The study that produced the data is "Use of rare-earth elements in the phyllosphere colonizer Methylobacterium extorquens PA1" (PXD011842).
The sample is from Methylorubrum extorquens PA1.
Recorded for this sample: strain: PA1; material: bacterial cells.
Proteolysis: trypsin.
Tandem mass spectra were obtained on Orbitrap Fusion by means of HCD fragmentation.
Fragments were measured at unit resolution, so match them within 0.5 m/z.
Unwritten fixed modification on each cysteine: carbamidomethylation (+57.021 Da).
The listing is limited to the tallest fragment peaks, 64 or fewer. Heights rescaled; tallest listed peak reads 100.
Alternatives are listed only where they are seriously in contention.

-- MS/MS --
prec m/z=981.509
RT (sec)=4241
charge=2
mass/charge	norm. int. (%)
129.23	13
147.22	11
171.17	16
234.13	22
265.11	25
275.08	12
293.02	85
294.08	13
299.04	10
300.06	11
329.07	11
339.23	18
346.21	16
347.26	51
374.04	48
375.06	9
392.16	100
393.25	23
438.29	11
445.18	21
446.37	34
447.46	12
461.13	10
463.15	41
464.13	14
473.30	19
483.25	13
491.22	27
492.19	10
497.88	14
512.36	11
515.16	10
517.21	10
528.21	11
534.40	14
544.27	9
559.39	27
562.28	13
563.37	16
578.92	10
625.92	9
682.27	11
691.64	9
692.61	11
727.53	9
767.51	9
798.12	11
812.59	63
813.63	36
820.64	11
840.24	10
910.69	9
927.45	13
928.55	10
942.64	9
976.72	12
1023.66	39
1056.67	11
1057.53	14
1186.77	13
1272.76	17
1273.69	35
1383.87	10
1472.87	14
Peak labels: y1 147.22, y2 234.13, y3 347.26, y4 446.37, y5 559.39, y8 812.59, y9 927.45, y10 1056.67, y12 1272.76, b2 293.02, b3 392.16, b4 491.22, b5 562.28, b2-H2O 275.08, b3-H2O 374.04, b4-H2O 473.30, b5-H2O 544.27, a2 265.11, b3-H2O iso1 375.06, b3 iso1 393.25, y4 iso1 447.46, b4 iso1 492.19, y8 iso1 813.63
Proposed sequence: EYVVAQSEEDPGVLVLSK (almost certain, 99%)
Elemental formula: C87H140N20O31; Explained intensity: 54%